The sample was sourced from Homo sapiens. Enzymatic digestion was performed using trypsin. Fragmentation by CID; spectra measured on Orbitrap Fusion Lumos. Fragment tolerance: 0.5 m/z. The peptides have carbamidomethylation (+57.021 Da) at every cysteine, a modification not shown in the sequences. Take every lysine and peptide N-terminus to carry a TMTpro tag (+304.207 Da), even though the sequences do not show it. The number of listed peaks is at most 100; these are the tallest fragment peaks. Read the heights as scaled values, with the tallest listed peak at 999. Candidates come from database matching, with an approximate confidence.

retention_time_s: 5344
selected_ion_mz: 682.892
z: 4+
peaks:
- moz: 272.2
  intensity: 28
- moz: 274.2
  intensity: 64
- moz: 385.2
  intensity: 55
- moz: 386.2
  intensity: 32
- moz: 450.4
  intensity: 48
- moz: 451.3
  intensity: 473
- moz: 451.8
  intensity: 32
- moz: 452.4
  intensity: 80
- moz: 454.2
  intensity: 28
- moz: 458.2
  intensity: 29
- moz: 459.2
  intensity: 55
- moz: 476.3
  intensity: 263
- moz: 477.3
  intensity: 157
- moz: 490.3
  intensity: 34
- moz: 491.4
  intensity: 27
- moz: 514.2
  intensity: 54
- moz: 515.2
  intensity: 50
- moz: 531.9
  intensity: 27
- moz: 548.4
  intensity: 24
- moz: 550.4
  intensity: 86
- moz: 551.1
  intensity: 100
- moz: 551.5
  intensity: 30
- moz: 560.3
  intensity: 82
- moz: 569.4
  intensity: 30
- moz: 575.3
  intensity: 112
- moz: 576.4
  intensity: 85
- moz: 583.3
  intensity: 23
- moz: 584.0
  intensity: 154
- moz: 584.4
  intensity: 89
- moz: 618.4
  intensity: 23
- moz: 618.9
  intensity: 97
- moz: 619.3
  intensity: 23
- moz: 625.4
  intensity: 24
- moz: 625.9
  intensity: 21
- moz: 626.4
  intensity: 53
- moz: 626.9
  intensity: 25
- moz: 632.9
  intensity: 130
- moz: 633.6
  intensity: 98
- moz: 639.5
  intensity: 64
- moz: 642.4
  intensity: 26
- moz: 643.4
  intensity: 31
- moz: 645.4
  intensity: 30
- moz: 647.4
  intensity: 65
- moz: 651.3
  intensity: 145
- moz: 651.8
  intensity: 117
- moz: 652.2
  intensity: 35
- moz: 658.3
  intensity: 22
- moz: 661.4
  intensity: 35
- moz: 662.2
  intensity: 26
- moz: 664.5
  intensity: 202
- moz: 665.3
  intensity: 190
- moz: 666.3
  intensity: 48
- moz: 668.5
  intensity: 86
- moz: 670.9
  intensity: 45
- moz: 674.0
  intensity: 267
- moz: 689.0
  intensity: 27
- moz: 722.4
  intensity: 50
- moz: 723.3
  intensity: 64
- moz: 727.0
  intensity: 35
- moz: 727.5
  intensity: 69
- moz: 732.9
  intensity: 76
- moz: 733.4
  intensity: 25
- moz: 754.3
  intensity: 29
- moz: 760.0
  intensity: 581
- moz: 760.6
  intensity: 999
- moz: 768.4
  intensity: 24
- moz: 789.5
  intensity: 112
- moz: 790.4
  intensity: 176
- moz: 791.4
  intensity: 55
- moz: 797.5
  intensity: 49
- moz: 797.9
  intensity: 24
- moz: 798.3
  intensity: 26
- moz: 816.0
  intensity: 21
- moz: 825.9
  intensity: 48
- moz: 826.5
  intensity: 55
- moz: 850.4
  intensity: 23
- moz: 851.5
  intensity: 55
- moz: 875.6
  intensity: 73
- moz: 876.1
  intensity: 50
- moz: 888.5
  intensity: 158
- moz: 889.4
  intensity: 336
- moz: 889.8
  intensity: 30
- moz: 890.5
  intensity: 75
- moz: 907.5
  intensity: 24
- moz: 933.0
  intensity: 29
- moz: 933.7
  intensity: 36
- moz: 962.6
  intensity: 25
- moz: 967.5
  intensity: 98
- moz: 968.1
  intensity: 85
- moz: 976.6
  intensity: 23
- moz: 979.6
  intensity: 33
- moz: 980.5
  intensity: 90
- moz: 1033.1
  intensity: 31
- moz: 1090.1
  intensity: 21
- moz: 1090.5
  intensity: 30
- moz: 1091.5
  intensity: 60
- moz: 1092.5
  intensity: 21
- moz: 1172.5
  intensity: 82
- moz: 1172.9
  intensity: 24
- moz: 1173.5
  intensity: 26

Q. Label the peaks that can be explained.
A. 451.3 = y1; 550.4 = y2; 632.9 = y9 2+ or b6 2+; 664.5 = y3; 668.5 = b7 2+; 760.6 = y4-NH3; 789.5 = y12 2+; 967.5 = b13-H2O 2+; 979.6 = y6

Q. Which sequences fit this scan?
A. ADDKLIAEEGVDSLNVK
Match probability: 99%

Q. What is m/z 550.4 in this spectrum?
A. m/z 550.4 is labelled y2, which refers to the last 2 residues (VK), charge 1+.

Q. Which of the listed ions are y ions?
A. y1, y2, y3, y6 and y12.